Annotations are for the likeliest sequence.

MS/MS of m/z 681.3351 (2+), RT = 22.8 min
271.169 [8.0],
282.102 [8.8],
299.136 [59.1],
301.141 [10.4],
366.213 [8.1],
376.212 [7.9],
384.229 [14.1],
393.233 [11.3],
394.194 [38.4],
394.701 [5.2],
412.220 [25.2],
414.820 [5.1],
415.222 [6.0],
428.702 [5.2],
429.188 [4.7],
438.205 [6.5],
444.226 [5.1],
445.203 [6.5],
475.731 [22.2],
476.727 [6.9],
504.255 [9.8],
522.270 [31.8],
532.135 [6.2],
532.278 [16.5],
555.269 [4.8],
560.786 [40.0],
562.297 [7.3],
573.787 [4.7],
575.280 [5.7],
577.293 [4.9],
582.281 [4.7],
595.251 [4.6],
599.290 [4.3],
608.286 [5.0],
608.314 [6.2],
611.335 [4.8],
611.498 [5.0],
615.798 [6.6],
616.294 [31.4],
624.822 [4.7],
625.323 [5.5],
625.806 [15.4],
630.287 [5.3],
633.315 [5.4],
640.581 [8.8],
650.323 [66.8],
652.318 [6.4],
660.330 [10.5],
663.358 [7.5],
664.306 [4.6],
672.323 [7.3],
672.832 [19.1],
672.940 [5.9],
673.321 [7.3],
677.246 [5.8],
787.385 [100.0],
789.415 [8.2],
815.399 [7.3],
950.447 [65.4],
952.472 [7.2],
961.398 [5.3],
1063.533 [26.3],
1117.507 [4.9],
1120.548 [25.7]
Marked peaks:
y6: 787.385
y5: 650.323
y7: 950.447
b3: 299.136
y9^2: 560.786
y6^2: 394.194
y4: 522.270
y10-NH3^2: 616.294
y8: 1063.533
y9: 1120.548
b4: 412.220
y7^2: 475.731
p-NH3^2: 672.832
y8^2: 532.278
y4-H2O: 504.255
p-H2O^2: 672.323
y10-H2O^2: 615.798
b5: 575.280
int(YHQ): 429.188
Peptide: [+42.0106]-AQGLYHQEFAR (very high)
Modifications: acetylation on the N-terminus
Formula: C61H88N18O18
Share of listed intensity explained: 66%

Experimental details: This sample is of Ovis aries origin. Proteomic profiling of biodegradable small-diameter tissue-engineered vascular grafts explanted from the sheep carotid artery after long-term implantation, to find molecular signatures of graft remodelling or failure. Grafts are compared with intact contralateral carotid arteries from the same animals. The protease here was trypsin. MS/MS acquired on timsTOF Pro.